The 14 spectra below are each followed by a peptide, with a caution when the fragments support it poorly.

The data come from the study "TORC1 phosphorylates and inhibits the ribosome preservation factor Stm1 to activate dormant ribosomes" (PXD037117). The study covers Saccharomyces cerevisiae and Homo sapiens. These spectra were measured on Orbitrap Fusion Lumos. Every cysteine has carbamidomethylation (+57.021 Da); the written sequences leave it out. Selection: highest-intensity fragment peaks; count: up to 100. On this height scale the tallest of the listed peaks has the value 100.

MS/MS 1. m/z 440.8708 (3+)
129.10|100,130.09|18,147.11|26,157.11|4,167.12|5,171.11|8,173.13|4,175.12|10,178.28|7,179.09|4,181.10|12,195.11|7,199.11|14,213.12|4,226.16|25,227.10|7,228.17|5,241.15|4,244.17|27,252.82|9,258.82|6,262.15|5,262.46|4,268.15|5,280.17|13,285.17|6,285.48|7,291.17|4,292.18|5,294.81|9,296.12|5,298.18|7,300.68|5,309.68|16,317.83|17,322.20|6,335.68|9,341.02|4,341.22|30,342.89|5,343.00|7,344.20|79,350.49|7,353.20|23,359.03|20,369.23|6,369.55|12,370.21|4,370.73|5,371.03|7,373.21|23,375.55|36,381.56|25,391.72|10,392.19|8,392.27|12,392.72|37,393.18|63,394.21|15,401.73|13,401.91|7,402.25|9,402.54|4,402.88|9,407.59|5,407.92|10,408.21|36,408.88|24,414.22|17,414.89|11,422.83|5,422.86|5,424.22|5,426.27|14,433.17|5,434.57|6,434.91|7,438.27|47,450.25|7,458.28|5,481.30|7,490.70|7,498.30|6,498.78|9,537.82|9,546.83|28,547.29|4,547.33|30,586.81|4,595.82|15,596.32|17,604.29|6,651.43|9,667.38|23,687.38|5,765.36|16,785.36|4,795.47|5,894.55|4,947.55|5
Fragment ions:
147.11 → y1
244.17 → y2
341.22 → y3
171.11 → y3++
438.27 → y4
157.11 → b2++
490.70 → b7++
129.10 → y1-H2O
130.09 → y1-NH3
226.16 → y2-H2O
481.30 → b4-H3PO4
241.15 → b4-H3PO4++
309.68 → b5-H3PO4++
785.36 → b6-H3PO4
393.18 → b6-H3PO4++
433.17 → b6-H2O++
408.21 → precursor-H3PO4+++
Ranked matches:
* RRVS[Phospho]HS[Phospho]PPPK (confident, 99%)

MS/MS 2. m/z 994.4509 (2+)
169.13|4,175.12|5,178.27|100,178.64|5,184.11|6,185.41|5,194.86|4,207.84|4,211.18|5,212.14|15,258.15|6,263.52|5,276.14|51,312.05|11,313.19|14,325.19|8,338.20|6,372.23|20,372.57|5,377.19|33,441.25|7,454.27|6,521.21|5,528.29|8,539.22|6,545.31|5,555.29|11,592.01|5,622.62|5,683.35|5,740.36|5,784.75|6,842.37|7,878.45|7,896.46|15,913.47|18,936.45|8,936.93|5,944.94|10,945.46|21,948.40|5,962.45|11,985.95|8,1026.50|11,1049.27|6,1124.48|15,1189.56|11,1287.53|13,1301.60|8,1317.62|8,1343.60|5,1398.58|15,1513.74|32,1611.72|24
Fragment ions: no assignments
Ranked matches: unassigned

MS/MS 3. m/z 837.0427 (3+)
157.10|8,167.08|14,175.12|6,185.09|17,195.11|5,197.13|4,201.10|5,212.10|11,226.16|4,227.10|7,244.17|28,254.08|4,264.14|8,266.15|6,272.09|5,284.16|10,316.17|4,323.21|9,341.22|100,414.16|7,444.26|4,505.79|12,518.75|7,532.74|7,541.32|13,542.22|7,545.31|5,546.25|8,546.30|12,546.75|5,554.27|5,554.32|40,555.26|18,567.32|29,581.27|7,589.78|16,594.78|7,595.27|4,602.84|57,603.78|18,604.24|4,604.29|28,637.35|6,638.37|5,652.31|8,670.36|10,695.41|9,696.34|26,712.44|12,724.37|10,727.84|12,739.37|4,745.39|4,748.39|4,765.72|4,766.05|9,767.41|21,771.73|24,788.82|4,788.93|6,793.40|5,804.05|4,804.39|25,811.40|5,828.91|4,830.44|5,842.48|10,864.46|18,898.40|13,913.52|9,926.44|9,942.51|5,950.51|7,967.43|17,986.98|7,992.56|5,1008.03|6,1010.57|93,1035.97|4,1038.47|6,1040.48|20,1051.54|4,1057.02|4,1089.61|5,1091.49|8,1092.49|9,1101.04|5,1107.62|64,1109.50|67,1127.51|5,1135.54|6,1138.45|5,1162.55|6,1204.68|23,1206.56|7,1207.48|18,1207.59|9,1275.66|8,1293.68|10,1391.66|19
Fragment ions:
244.17 → y2
341.22 → y3
567.32 → y5
284.16 → y5++
695.41 → y6
842.48 → y7
913.52 → y8
1010.57 → y9
505.79 → y9++
1107.62 → y10
554.32 → y10++
1204.68 → y11
602.84 → y11++
1057.02 → y18++
1138.45 → b10
226.16 → y2-H2O
323.21 → y3-H2O
992.56 → y9-H2O
1089.61 → y10-H2O
545.31 → y10-H2O++
637.35 → y12-H3PO4++
950.51 → y17-H3PO4++
1008.03 → y18-H3PO4++
1051.54 → y19-H3PO4++
212.10 → b3-H3PO4
414.16 → b5-H3PO4
542.22 → b6-H3PO4
811.40 → b8-H3PO4
926.44 → b9-H3PO4
1040.48 → b10-H3PO4
1207.48 → b11-H3PO4
604.24 → b11-H3PO4++
1035.97 → b19-H3PO4++
804.39 → precursor-H3PO4+++
195.11 → int(PP)
227.10 → int(PE)
266.15 → int(PPA)
316.17 → int(PAF)
444.26 → int(PAFK)
541.32 → int(PPAFK)
638.37 → int(PPPAFK)
670.36 → int(PAFKPE)
Ranked matches:
* AAS[Phospho]SDQLRDNS[Phospho]PPPAFKPEPPK (leaning, 75%)
* AASS[Phospho]DQLRDNS[Phospho]PPPAFKPEPPK (doubtful, 20%)
These differ only in where the modification sits.

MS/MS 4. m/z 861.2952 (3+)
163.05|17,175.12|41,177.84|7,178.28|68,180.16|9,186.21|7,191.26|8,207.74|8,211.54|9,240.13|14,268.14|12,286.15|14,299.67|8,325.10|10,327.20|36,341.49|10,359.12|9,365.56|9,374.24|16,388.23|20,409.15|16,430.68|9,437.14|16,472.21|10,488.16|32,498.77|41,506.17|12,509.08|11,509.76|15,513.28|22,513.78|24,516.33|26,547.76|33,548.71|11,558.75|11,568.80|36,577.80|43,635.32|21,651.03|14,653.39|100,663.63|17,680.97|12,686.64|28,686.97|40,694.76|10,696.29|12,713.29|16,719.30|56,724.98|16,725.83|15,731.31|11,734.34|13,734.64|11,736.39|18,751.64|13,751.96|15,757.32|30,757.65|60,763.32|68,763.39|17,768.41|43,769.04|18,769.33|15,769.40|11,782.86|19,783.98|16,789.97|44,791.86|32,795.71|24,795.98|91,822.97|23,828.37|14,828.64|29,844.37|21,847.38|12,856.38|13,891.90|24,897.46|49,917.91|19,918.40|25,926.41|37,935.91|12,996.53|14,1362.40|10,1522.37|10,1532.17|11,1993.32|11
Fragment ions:
175.12 → y1
388.23 → y3
516.33 → y4
653.39 → y5
327.20 → y5++
768.41 → y6
897.46 → y7
513.28 → y8++
577.80 → y9++
635.32 → y10++
822.97 → y19+++
568.80 → y9-H2O++
791.86 → y13-H3PO4++
856.38 → y14-H3PO4++
891.90 → y15-H3PO4++
437.14 → b4-H3PO4
828.64 → precursor-H3PO4+++
513.78 → y8++ M+1
769.40 → y6 M+1
Ranked matches:
* DDS[Phospho]HS[Phospho]AEDS[Phospho]EDEKEDHKNVR (confident, 99%)

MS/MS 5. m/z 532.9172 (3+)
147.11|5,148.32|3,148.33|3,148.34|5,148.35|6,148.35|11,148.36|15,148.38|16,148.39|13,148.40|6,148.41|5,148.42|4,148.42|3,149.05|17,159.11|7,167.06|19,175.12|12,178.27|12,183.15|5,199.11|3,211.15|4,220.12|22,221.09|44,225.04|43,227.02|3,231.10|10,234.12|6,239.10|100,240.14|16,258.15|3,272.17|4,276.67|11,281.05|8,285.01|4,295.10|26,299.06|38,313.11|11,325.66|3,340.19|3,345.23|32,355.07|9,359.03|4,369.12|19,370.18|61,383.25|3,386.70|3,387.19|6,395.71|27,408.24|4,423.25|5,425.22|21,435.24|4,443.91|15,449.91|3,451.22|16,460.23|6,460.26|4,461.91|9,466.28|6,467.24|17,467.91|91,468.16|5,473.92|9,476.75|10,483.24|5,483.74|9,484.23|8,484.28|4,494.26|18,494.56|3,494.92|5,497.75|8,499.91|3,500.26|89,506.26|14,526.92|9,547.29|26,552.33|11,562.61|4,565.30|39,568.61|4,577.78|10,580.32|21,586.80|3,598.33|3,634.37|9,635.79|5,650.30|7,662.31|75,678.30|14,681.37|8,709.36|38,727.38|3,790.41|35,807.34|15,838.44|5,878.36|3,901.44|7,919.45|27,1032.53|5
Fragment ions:
175.12 → y1
345.23 → y3
460.26 → y4
547.29 → y5
662.31 → y6
790.41 → y7
395.71 → y7++
919.45 → y8
460.23 → y8++
1032.53 → y9
565.30 → y10++
468.16 → b4
678.30 → b6
807.34 → b7
386.70 → y7-H2O++
387.19 → y7-NH3++
901.44 → y8-H2O
451.22 → y8-H2O++
370.18 → b4-H3PO4
467.24 → b5-H3PO4
234.12 → b5-H3PO4++
580.32 → b6-H3PO4
709.36 → b7-H3PO4
476.75 → b9-H3PO4++
577.78 → b11-H3PO4++
650.30 → a6
500.26 → precursor-H3PO4+++
526.92 → precursor-H2O+++
183.15 → int(PL-CO)
211.15 → int(PL)
240.14 → int(EK-H2O)
258.15 → int(EK)
340.19 → int(PLE)
Ranked matches:
* RSGS[Phospho]PLEKDSDGLR (fairly confident, 85%)
* RS[Phospho]GSPLEKDSDGLR (doubtful, 15%)
These differ only in where the modification sits.

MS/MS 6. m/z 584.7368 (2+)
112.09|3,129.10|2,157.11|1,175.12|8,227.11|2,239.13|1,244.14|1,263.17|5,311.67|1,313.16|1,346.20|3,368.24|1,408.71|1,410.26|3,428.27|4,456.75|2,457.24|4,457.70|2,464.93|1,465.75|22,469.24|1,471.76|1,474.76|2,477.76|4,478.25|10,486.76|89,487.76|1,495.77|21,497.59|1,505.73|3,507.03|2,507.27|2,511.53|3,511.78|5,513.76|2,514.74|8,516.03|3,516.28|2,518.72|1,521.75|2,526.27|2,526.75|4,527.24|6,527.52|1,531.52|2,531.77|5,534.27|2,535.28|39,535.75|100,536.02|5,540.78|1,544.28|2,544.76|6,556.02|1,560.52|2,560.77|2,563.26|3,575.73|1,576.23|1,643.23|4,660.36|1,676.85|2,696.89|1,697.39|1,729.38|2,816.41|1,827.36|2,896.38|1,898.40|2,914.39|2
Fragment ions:
175.12 → y1
428.27 → y3
244.14 → b2
157.11 → y1-H2O
410.26 → y3-H2O
660.36 → y5-H3PO4
827.36 → y6-H3PO4
227.11 → b2-NH3
313.16 → b3-H3PO4
643.23 → b5-H3PO4
896.38 → b7-H3PO4
535.75 → precursor-H3PO4++
575.73 → precursor-H2O++
576.23 → precursor-NH3++
112.09 → R-NH3 immonium
Ranked matches:
* SRS[Phospho]YS[Phospho]PRR (fairly confident, 95%)

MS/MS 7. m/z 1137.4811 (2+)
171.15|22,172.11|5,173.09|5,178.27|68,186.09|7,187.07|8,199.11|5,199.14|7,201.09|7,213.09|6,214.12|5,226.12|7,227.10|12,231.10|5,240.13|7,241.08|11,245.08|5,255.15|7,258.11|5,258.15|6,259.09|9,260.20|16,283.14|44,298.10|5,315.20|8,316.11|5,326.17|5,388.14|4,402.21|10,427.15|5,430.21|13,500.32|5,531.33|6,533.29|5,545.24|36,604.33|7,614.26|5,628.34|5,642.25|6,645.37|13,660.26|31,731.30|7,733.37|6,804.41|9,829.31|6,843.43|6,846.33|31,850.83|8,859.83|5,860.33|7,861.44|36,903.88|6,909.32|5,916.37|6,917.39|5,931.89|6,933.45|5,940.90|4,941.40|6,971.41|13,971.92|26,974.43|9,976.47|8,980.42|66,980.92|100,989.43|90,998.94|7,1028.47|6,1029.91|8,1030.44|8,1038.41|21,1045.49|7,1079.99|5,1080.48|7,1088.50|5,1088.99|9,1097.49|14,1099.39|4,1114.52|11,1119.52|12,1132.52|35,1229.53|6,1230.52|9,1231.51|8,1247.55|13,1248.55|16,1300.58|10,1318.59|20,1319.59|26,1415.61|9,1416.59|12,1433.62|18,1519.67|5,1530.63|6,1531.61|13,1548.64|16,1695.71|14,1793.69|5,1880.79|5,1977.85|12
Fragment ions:
260.20 → y2
531.33 → y4
645.37 → y5
861.44 → y7
976.47 → y8
1793.69 → y15
1038.41 → y18++
199.14 → b2
628.34 → b6
843.43 → y7-H2O
1045.49 → y9-H3PO4
1132.52 → y10-H3PO4
1247.55 → y11-H3PO4
1318.59 → y12-H3PO4
1433.62 → y13-H3PO4
1548.64 → y14-H3PO4
1695.71 → y15-H3PO4
1880.79 → y17-H3PO4
940.90 → y17-H3PO4++
1977.85 → y18-H3PO4
989.43 → y18-H3PO4++
171.15 → a2
1088.50 → precursor-H3PO4++
283.14 → int(PGQ)
430.21 → int(PGQF)
545.24 → int(PGQFD)
660.26 → int(PGQFDD)
941.40 → y17-H3PO4++ M+1
1088.99 → precursor-H3PO4++ M+1
1248.55 → y11-H3PO4 M+1
1319.59 → y12-H3PO4 M+1
Ranked matches:
* VVPGQFDDADSS[Phospho]DSENRDLK (tentative, 60%)
* VVPGQFDDADS[Phospho]SDSENRDLK (doubtful, 35%)
These differ only in where the modification sits.

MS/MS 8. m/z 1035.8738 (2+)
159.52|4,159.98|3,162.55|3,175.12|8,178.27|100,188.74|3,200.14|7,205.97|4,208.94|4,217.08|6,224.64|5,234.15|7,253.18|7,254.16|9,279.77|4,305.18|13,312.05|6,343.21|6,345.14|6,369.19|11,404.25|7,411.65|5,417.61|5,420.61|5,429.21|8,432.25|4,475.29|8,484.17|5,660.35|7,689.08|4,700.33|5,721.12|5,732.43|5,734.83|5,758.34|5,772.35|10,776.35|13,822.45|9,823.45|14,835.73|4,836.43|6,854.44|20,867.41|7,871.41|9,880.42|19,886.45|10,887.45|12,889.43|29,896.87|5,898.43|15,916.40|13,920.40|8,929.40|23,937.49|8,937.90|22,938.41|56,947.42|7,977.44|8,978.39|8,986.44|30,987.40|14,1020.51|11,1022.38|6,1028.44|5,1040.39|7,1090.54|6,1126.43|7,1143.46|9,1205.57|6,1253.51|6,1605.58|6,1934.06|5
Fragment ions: no assignments
Ranked matches: unidentified

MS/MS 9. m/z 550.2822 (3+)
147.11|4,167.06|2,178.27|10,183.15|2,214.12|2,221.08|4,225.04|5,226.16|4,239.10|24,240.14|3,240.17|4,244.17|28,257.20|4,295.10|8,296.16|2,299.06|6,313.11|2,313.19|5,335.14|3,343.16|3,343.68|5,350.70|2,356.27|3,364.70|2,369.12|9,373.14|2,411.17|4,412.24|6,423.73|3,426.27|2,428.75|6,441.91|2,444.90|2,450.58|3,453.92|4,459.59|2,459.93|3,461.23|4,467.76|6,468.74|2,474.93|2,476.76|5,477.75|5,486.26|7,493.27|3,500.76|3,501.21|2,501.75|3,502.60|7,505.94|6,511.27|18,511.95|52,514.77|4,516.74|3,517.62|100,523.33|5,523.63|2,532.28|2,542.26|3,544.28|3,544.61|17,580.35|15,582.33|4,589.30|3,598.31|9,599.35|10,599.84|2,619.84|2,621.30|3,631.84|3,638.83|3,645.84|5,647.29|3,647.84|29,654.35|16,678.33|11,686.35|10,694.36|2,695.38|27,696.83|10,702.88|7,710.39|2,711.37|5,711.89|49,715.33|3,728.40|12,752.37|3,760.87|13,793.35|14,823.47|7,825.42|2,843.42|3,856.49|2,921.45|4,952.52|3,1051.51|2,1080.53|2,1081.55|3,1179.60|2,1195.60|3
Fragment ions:
147.11 → y1
244.17 → y2
411.17 → y3
621.30 → y5
678.33 → y6
793.35 → y7
921.45 → y8
461.23 → y8++
647.29 → y11++
696.83 → y12++
760.87 → y13++
257.20 → b2
356.27 → b3
599.35 → b5
728.40 → b6
364.70 → b6++
856.49 → b7
428.75 → b7++
486.26 → b8++
514.77 → b9++
619.84 → b11++
226.16 → y2-H2O
313.19 → y3-H3PO4
426.27 → y4-H3PO4
523.33 → y5-H3PO4
580.35 → y6-H3PO4
695.38 → y7-H3PO4
823.47 → y8-H3PO4
412.24 → y8-H3PO4++
952.52 → y9-H3PO4
476.76 → y9-H3PO4++
516.74 → y9-H2O++
1081.55 → y10-H3PO4
1195.60 → y11-H3PO4
598.31 → y11-H3PO4++
647.84 → y12-H3PO4++
711.89 → y13-H3PO4++
752.37 → y13-NH3++
240.17 → b2-NH3
582.33 → b5-NH3
710.39 → b6-H2O
711.37 → b6-NH3
477.75 → b8-NH3++
654.35 → b12-H3PO4++
702.88 → b13-H3PO4++
517.62 → precursor-H3PO4+++
544.28 → precursor-H2O+++
544.61 → precursor-NH3+++
214.12 → int(VN)
343.16 → int(VNE)
373.14 → int(NEE)
Ranked matches:
* KKVNEEKDGPIS[Phospho]PK (confident, 99%)

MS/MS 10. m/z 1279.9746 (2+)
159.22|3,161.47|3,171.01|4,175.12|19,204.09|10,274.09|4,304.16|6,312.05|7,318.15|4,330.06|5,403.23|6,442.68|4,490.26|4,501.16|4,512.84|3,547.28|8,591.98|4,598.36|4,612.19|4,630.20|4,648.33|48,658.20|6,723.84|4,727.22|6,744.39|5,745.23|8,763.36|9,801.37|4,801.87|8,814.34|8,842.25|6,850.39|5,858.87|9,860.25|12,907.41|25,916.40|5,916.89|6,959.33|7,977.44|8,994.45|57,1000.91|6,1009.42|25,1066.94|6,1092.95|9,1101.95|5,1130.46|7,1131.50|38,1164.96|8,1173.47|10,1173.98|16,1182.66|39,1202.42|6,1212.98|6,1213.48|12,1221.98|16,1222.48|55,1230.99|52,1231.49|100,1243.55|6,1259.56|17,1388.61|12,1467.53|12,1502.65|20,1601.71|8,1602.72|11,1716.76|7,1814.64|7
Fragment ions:
175.12 → y1
304.16 → y2
403.23 → y3
490.26 → y4
547.28 → y5
648.33 → y6
763.36 → y7
850.39 → y8
907.41 → y9
994.45 → y10
1131.50 → y11
1259.56 → y12
1388.61 → y13
1502.65 → y14
1601.71 → y15
801.37 → y15++
858.87 → y16++
916.40 → y17++
1009.42 → y19++
1066.94 → y20++
1000.91 → y19-NH3++
1173.47 → y23-H3PO4++
501.16 → b6-H3PO4
630.20 → b7-H3PO4
745.23 → b8-H3PO4
860.25 → b9-H3PO4
959.33 → b10-H3PO4
1202.42 → b12-H3PO4
1467.53 → b14-H3PO4
1230.99 → precursor-H3PO4++
801.87 → y15++ M+1
916.89 → y17++ M+1
1173.98 → y23-H3PO4++ M+1
1231.49 → precursor-H3PO4++ M+1
1602.72 → y15 M+1
Ranked matches:
* DSGS[Phospho]DGEDDVNEQHSGSDTGSVER (leaning, 70%)
* DS[Phospho]GSDGEDDVNEQHSGSDTGSVER (doubtful, 25%)
These differ only in where the modification sits.

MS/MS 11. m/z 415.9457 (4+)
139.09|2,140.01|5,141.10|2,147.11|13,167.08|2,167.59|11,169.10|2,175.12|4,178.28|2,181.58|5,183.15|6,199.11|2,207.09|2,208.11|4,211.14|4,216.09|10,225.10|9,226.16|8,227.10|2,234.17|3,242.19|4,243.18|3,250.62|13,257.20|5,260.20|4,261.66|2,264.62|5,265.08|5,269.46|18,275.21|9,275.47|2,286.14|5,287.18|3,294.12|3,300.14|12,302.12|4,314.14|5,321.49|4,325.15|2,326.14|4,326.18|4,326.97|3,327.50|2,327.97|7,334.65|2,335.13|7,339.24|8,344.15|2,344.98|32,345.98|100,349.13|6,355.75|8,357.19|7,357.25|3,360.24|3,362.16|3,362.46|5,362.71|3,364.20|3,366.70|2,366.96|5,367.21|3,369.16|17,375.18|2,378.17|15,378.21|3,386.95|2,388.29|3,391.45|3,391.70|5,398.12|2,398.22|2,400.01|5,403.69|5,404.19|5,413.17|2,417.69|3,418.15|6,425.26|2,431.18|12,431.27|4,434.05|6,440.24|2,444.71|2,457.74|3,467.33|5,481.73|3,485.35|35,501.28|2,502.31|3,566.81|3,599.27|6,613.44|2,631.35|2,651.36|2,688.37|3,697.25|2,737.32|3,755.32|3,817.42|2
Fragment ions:
147.11 → y1
275.21 → y2
388.29 → y3
485.35 → y4
243.18 → y4++
613.44 → y5
355.75 → y6++
566.81 → y10++
378.21 → y10+++
225.10 → b2
362.16 → b3
181.58 → b3++
265.08 → b4++
697.25 → b6
349.13 → b6++
257.20 → y2-H2O
467.33 → y4-H2O
207.09 → b2-H2O
344.15 → b3-H2O
431.18 → b4-H3PO4
216.09 → b4-H3PO4++
264.62 → b5-H3PO4++
599.27 → b6-H3PO4
300.14 → b6-H3PO4++
391.45 → precursor-H3PO4++++
339.24 → int(KPL)
391.70 → precursor-H3PO4++++ M+1
Ranked matches:
* HSHS[Phospho]PASS[Phospho]PKPLKK (leaning, 75%)
* HSHS[Phospho]PAS[Phospho]SPKPLKK (doubtful, 25%)
These differ only in where the modification sits.

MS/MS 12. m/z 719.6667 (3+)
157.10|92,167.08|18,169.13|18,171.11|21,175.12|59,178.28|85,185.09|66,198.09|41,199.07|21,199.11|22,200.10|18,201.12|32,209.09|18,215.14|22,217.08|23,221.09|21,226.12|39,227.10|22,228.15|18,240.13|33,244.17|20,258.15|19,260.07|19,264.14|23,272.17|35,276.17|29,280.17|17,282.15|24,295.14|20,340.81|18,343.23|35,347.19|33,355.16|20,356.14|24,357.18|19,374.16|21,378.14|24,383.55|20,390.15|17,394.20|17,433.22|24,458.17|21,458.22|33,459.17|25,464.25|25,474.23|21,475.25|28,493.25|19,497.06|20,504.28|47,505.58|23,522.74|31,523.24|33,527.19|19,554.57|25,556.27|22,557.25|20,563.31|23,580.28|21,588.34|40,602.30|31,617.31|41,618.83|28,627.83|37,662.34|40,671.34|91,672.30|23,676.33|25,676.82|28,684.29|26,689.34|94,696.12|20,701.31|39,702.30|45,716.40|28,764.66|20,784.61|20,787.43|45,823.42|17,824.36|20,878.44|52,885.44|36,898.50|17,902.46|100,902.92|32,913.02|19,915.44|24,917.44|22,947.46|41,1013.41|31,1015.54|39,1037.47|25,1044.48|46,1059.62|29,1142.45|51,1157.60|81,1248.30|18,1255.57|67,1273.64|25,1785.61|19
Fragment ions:
347.19 → y3
475.25 → y4
588.34 → y5
716.40 → y6
787.43 → y7
902.46 → y8
1015.54 → y9
1273.64 → y11
228.15 → b2
1013.41 → b8
1142.45 → b9
258.15 → y2-H2O
458.22 → y4-NH3
885.44 → y8-NH3
602.30 → b5-H2O
689.34 → b6-H3PO4
915.44 → b8-H3PO4
1044.48 → b9-H3PO4
522.74 → b9-H3PO4++
356.14 → int(PEE)
523.24 → b9-H3PO4++ M+1
Ranked matches:
* ARQYTS[Phospho]PEEIDAQLQAEK (leaning, 70%)
* ARQYT[Phospho]SPEEIDAQLQAEK (doubtful, 30%)
These differ only in where the modification sits.

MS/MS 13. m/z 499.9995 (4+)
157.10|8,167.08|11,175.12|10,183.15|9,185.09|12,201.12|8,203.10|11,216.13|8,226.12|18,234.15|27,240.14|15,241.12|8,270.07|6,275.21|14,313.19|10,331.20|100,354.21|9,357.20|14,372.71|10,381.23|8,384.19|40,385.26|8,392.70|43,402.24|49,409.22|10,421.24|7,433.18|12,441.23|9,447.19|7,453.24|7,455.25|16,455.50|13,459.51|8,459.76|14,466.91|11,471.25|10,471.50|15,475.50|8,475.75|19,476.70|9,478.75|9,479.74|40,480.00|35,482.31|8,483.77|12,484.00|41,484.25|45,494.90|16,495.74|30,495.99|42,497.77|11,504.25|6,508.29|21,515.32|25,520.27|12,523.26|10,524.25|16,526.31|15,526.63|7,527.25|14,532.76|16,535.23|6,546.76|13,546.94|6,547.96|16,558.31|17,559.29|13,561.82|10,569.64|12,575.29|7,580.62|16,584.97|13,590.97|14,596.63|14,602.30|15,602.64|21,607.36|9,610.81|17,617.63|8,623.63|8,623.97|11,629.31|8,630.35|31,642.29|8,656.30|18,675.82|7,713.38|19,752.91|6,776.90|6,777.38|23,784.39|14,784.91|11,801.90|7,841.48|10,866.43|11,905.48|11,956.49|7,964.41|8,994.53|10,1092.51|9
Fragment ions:
234.15 → y2
331.20 → y3
402.24 → y4
515.32 → y5
630.35 → y6
777.38 → y7
905.48 → y8
453.24 → y8++
558.31 → y10++
546.94 → y14+++
580.62 → y15+++
623.63 → y16+++
1092.51 → b9
546.76 → b9++
610.81 → b10++
494.90 → b12+++
617.63 → b16+++
216.13 → y2-H2O
313.19 → y3-H2O
157.10 → y3-H2O++
713.38 → y7-CH4SO
841.48 → y8-CH4SO
421.24 → y8-CH4SO++
526.31 → y10-CH4SO++
240.14 → b2-H2O
241.12 → b2-NH3
784.39 → b7-H3PO4
392.70 → b7-H3PO4++
441.23 → b8-H3PO4++
994.53 → b9-H3PO4
497.77 → b9-H3PO4++
561.82 → b10-H3PO4++
784.91 → b14-H3PO4++
484.00 → precursor-CH4SO++++
495.74 → precursor-NH3++++
447.19 → int(M[Oxidation]DLA)
504.25 → int(IKM[Oxidation]D)
484.25 → precursor-CH4SO++++ M+1
495.99 → precursor-NH3++++ M+1
623.97 → y16+++ M+1
Ranked matches:
* KETERAS[Phospho]PIKM[Oxidation]DLAPSK (fairly confident, 95%)
* KET[Phospho]ERASPIKM[Oxidation]DLAPSK (doubtful, 5%)
These differ only in where the modification sits.

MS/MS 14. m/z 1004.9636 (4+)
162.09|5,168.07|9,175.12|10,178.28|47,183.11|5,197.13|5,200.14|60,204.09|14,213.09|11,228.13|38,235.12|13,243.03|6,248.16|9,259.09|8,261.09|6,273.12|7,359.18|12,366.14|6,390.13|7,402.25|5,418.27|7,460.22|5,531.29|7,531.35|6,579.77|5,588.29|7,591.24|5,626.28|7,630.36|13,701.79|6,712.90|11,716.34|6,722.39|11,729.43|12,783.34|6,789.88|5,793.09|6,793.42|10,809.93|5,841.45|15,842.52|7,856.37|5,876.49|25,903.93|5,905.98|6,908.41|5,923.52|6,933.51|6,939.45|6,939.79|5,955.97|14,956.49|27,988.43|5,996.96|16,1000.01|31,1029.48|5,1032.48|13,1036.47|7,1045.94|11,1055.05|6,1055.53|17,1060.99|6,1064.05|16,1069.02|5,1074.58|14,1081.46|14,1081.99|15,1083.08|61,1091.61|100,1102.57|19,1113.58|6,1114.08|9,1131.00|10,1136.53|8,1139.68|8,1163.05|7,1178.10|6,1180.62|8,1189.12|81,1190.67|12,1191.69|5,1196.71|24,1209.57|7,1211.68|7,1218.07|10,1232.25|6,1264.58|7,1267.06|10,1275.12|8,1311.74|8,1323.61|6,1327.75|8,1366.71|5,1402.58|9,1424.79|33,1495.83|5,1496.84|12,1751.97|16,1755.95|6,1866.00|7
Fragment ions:
248.16 → y2
418.27 → y4
531.35 → y5
923.52 → y8
1091.61 → y10
1190.67 → y11
1327.75 → y12
1424.79 → y13
712.90 → y13++
1495.83 → y14
841.45 → y16++
905.98 → y17++
1000.01 → y19++
1064.05 → y20++
1113.58 → y21++
1178.10 → y22++
228.13 → b2
359.18 → b3
460.22 → b4
588.29 → b5
716.34 → b6
1402.58 → b11
701.79 → b11++
1074.58 → y10-NH3
1055.05 → y20-H2O++
1055.53 → y20-NH3++
200.14 → a2
390.13 → int(EME)
1114.08 → y21++ M+1
1191.69 → y11 M+1
Ranked matches:
* NIMTQQKDS[Phospho]FEMEEVQSTEGEAPHVPATYQLGLTK (confident, 98%)